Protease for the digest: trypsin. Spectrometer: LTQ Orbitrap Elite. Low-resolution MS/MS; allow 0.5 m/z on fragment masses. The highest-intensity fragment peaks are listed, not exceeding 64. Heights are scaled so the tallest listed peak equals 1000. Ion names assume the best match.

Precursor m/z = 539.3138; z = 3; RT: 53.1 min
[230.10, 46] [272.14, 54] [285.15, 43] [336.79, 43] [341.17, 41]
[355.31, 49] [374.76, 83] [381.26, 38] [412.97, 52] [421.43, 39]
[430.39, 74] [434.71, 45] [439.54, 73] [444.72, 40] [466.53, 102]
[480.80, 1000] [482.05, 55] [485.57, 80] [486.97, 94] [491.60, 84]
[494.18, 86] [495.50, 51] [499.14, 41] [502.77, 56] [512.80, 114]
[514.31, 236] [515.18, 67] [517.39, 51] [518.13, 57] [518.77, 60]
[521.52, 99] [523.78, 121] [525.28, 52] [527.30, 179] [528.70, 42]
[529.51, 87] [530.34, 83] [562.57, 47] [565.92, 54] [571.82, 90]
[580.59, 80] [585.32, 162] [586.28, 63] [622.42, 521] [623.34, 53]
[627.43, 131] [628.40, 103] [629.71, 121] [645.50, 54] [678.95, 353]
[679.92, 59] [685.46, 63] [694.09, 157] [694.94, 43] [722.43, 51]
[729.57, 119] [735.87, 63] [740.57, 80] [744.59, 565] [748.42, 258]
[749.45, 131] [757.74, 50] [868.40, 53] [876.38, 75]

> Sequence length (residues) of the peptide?
14 residues in total.

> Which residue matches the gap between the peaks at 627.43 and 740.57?
That is a gap of 113.14, so it matches leucine or isoleucine (L/I) (residue mass 113.08).

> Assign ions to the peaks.
ion	m/z
y2	272.14
y5	585.32
y6	748.42
y6(2+)	374.76
y7	876.38
y10(2+)	580.59
y11(2+)	629.71
y12(2+)	694.09
y13(2+)	744.59
b2	230.10
b6	627.43
b7	740.57
b3-NH3	341.17
b7-H2O	722.43
y4 or b5	514.31
y5 13C	586.28
y6 13C	749.45

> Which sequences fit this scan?
- KTQVGLIQYANKPR [0.99]

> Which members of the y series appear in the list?
y2, y5, y6, y7, y10, y11, y12 and y13.

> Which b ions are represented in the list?
b2, b6 and b7.

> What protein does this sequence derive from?
Integrin alpha-2 (ITGA2, A0A8C0S0G4), residues 206 to 219; it is shared, with other genes numbering 1.

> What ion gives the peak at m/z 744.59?
Peak m/z 744.59 -> y13(2+): the last 13 residues (TQVGLIQYANKPR), charge 2+.